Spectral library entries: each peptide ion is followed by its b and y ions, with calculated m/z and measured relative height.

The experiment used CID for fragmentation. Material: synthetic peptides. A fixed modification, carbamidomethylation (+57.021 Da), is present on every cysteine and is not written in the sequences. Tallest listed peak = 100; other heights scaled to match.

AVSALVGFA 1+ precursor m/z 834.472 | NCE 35
'329.18' '1' [b4]
'393.21' '2' [y4]
'442.27' '16' [b5]
'506.30' '3' [y5]
'541.33' '36' [b6]
'577.33' '2' [y6]
'598.36' '19' [b7]
'664.37' '4' [y7]
'745.42' '100' [b8]

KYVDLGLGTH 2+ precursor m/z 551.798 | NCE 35
'156.08' '4' [y1]
'257.12' '5' [y2]
'292.17' '14' [b2]
'314.15' '18' [y3]
'338.69' '3' [b6^2]
'356.68' '3' [y7^2]
'391.23' '14' [b3]
'423.74' '1' [b8^2]
'427.23' '12' [y4]
'474.26' '3' [b9^2]
'484.25' '48' [y5]
'487.75' '6' [y9^2]
'506.26' '53' [b4]
'597.34' '65' [y6]
'619.34' '21' [b5]
'676.37' '8' [b6]
'712.36' '48' [y7]
'789.45' '19' [b7]
'811.43' '82' [y8]
'846.47' '6' [b8]
'947.52' '34' [b9]
'974.49' '100' [y9]

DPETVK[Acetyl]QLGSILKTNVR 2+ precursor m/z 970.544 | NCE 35
'388.23' '1' [y3]
'443.18' '1' [b4]
'489.28' '6' [y4]
'542.25' '1' [b5]
'617.37' '6' [y5]
'699.92' '3' [y12^2]
'712.35' '5' [b6]
'730.46' '7' [y6]
'749.46' '2' [y13^2]
'799.98' '9' [y14^2]
'840.41' '3' [b7]
'843.54' '3' [y7]
'864.50' '5' [y15^2]
'883.49' '2' [b16^2]
'913.03' '100' [y16^2]
'930.57' '5' [y8]
'953.49' '9' [b8]
'987.59' '17' [y9]
'1010.52' '2' [b9]
'1097.55' '1' [b10]
'1100.68' '9' [y10]
'1210.63' '2' [b11]
'1228.74' '9' [y11]
'1323.72' '2' [b12]
'1398.84' '9' [y12]
'1497.91' '2' [y13]
'1552.86' '1' [b14]

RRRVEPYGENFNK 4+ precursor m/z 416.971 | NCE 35
'147.11' '4' [y1]
'190.13' '2' [b4^3]
'204.62' '1' [y3^2]
'233.15' '33' [b5^3]
'235.16' '2' [b3^2]
'261.16' '8' [y2]
'265.50' '9' [b6^3]
'284.69' '7' [b4^2]
'319.85' '22' [b7^3]
'338.86' '29' [b8^3]
'349.21' '21' [b5^2]
'381.87' '100' [b9^3]
'397.74' '33' [b6^2]
'408.22' '60' [y3]
'419.89' '3' [b10^3]
'451.56' '1' [y11^3]
'469.31' '13' [b3]
'479.27' '9' [b7^2]
'484.73' '23' [y8^2]
'503.59' '2' [y12^3]
'506.92' '33' [b12^3]
'507.78' '72' [b8^2]
'522.27' '23' [y4]
'568.38' '2' [b4]
'572.30' '28' [b9^2]
'598.78' '1' [y10^2]
'629.33' '37' [b10^2]
'651.31' '3' [y5]
'702.86' '7' [b11^2]
'708.33' '7' [y6]
'968.45' '3' [y8]

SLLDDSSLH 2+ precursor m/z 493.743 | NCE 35
'156.08' '1' [y1]
'201.12' '37' [b2]
'269.16' '7' [y2]
'314.21' '13' [b3]
'356.19' '3' [y3]
'393.69' '25' [y7^2]
'429.23' '10' [b4]
'443.22' '15' [y4]
'450.23' '6' [y8^2]
'544.26' '7' [b5]
'558.25' '12' [y5]
'631.29' '5' [b6]
'673.28' '46' [y6]
'786.36' '100' [y7]

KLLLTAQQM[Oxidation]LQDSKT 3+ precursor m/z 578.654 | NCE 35
'242.19' '2' [b2]
'248.16' '4' [y2]
'320.72' '1' [b6^2]
'335.19' '9' [y3]
'346.18' '2' [y6^2]
'355.27' '7' [b3]
'384.75' '3' [b7^2]
'419.70' '2' [y7^2]
'448.78' '4' [b8^2]
'450.22' '19' [y4]
'468.35' '22' [b4]
'483.73' '12' [y8^2]
'522.30' '16' [b9^2]
'547.76' '9' [y9^2]
'569.40' '6' [b5]
'583.28' '9' [y10^2]
'633.80' '30' [y11^2]
'640.44' '12' [b6]
'642.87' '22' [b11^2]
'690.35' '9' [y12^2]
'691.36' '28' [y6]
'700.38' '28' [b12^2]
'743.90' '41' [b13^2]
'746.89' '4' [y13^2]
'768.50' '13' [b7]
'803.43' '5' [y14^2]
'807.95' '100' [b14^2]
'838.40' '10' [y7]
'896.56' '5' [b8]
'966.46' '5' [y8]
'1043.59' '3' [b9]
'1156.68' '2' [b10]